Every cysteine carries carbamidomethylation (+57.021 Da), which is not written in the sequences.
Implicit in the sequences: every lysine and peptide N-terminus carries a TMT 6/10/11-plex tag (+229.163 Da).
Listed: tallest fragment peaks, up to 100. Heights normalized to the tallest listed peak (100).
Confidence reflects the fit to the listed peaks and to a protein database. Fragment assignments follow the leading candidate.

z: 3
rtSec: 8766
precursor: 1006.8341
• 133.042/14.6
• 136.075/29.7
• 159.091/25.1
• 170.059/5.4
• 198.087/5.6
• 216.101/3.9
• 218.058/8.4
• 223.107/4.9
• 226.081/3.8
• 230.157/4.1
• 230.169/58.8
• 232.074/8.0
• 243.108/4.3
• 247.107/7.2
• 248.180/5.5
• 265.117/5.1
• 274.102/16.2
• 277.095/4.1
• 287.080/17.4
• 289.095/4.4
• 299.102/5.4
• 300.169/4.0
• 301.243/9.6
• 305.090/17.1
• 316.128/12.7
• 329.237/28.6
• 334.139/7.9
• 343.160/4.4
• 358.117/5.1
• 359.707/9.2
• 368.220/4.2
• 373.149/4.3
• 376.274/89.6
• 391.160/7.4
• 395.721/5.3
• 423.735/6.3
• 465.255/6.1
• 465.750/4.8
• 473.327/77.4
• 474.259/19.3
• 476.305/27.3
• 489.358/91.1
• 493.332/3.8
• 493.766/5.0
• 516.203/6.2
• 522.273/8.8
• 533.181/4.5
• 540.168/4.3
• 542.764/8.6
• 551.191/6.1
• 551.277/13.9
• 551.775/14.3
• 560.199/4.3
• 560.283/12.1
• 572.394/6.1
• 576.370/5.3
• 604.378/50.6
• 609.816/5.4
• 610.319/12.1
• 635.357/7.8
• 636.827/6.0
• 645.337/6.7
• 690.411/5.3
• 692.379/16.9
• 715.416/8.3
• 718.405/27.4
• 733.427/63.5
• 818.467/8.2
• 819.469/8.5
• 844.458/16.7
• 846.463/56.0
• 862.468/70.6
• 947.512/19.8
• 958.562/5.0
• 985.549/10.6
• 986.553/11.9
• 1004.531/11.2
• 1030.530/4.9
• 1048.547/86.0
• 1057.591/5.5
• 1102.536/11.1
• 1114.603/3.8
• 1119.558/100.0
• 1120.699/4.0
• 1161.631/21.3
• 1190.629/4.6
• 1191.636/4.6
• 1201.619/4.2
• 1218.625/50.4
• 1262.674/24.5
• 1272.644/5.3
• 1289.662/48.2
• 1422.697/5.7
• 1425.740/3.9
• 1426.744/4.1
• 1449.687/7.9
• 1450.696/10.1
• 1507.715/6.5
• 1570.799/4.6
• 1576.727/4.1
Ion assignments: 133.04 (imm(C(cam))), 136.08 (imm(Y)), 159.09 (imm(W)), 218.06 (int CG), 230.17 (cleaved tag), 232.07 (int AC), 243.11 (int QN), 247.11 (int YT-H2O), 265.12 (int YT), 274.10 (int TGD), 287.08 (int CGS-H2O), 289.10 (int ACG), 300.17 (int LW), 301.24 (a1), 305.09 (int CGS), 316.13 (int WE), 329.24 (b1), 343.16 (int GDVA), 376.27 (y1), 476.31 (b2), 489.36 (y2), 560.20 (int WEED), 576.37 (a3), 690.41 (a4), 715.42 (y4-H2O), 718.41 (b4), 733.43 (y4), 818.47 (a5), 819.47 (a5 M+1), 844.46 (y5-H2O), 846.46 (b5), 862.47 (y5), 947.51 (b6), 1004.53 (b7), 1030.53 (y6-H2O), 1048.55 (y6), 1102.54 (b8-NH3), 1119.56 (b8), 1161.63 (y7), 1190.63 (a9), 1191.64 (a9 M+1), 1218.63 (b9), 1262.67 (y8), 1272.64 (b10-NH3), 1289.66 (b10), 1425.74 (y9), 1426.74 (y9 M+1), 1449.69 (b11), 1450.70 (b11 M+1), 1576.73 (b13-NH3)
ID: VFQNQTGDVACGSYTLWEEDLK (99%)
Elemental formula: C128[13C]8H206N30[15N]2O43S
Calculated mass: 3017.4846 Da
Matched intensity: 72%
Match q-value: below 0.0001
Protein match: Glucosylceramidase beta 3 (gene/pseudogene) (GBA3, A0ABI7ZG03)
Protein's organism: Felis catus
Neutral mass: 3017.480 Da

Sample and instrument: Source species: Felis catus. Experimental condition: material: kidney cortex. The peptides come from proteins digested with trypsin. Measurements were performed with Orbitrap Fusion Lumos as the instrument.